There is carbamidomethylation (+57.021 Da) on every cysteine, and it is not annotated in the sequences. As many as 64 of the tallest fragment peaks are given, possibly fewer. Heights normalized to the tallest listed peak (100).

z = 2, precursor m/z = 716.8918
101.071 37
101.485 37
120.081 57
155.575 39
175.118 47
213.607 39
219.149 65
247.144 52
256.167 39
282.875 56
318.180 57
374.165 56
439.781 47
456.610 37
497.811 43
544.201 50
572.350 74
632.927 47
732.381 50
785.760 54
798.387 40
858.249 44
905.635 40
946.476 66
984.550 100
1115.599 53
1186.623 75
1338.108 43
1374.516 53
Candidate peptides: {"VFAMANNLVAVQR": "90%"}
Molecular formula: C63H105N19O17S | Monoisotopic mass: 1431.7657 Da | Error: +2.4 ppm | Measured neutral mass: 1431.769 Da
Labelled peaks:
175.118  y1
572.350  y5
984.550  y9
1115.599  y10
1186.623  y11
247.144  b2
318.180  b3
219.149  a2
101.071  imm. Q
120.081  imm. F

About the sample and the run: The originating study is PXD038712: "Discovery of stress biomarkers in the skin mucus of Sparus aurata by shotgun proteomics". Species: Sparus aurata. Sample details: material: skin mucus; treatment: hypoxia. Digestion was done with trypsin. Mass spectrometer used: Q Exactive.